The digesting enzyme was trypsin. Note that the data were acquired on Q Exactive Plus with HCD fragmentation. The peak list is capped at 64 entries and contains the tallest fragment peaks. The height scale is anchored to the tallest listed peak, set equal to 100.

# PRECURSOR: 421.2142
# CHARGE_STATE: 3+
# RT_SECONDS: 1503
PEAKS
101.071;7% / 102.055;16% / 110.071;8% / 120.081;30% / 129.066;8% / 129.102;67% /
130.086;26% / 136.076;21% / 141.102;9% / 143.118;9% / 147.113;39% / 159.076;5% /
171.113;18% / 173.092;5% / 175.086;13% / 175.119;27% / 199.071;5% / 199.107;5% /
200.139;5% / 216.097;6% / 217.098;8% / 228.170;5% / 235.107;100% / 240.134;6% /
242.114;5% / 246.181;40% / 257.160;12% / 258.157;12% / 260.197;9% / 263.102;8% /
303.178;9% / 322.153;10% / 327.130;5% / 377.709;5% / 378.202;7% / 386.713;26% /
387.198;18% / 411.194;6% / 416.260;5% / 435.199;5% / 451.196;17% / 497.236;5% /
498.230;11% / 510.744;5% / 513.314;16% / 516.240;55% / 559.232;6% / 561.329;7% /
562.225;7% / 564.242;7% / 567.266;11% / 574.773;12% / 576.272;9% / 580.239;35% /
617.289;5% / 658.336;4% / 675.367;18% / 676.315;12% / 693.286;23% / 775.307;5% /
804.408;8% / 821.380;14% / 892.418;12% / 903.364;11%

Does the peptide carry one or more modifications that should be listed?
No modification to report.

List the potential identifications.
LGASEKDAEDVK [secure]

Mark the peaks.
129.102 y1-H2O, 246.181 y2, 147.113 y1, 130.086 y1-NH3, 171.113 b2, 102.055 imm E, 676.315 y6, 574.773 y11²⁺, 143.118 a2, 804.408 y7, 510.744 y9²⁺, 228.170 y2-H2O

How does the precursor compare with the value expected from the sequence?
Calculated m/z: 421.2139; error: +0.8 ppm.

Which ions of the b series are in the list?
b2.

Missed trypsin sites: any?
1 skipped, after K6.

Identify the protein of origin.
Serine/threonine-protein kinase N2 (PKN2, Q16513), residues 900 to 911.